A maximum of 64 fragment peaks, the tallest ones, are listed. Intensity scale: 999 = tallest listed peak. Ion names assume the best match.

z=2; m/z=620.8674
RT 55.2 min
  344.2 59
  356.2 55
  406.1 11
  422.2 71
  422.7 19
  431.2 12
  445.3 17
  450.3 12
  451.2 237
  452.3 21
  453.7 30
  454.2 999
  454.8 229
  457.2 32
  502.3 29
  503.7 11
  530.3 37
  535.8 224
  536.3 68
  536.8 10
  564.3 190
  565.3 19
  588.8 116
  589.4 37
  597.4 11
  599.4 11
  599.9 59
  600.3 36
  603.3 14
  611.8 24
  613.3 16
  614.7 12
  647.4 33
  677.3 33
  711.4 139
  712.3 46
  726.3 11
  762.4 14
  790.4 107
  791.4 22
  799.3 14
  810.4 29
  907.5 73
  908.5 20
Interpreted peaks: 451.2 -> y1+ | 564.3 -> y2+ | 711.4 -> y3+ | 810.4 -> y4+ | 907.5 -> y5+ | 454.2 -> y5++ | 535.8 -> y6++ | 530.3 -> b5+ | 677.3 -> b6+ | 790.4 -> b7+ | 502.3 -> a5+ | 611.8 -> prec-H2O++ | 452.3 -> y1+ isotope | 565.3 -> y2+ isotope | 712.3 -> y3+ isotope | 791.4 -> b7+ isotope | 908.5 -> y5+ isotope
Possible peptides:
1) IGYPVM(+15.99)IK(+304.21) (0.99)
Modified residues: oxidation on M6 and a TMTpro tag on K8
Calculated monoisotopic mass: 1239.7222 Da
Share of listed intensity explained: 69%
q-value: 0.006
Neutral mass: 1239.720 Da

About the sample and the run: Sample source (organism): Homo sapiens. Recorded for this sample: strain: Ramos; material: cells; extract: streptavidin enrichment of probe-labelled proteins (protein-directed ABPP); method: TMT multiplex, MS3, Orbitrap; multiplexed conditions: DMSO or competitors FWG-1A, FWG-1B, FWG-2A, FWG-2B (50 µM, 3 h) followed by alkyne probes FWG-3A, FWG-3B, FWG-4A, FWG-4B (10 µM, 1 h); fraction: 01. The digesting enzyme was trypsin. Spectra were acquired by CID fragmentation. Expect fragment mass errors of up to 0.5 m/z.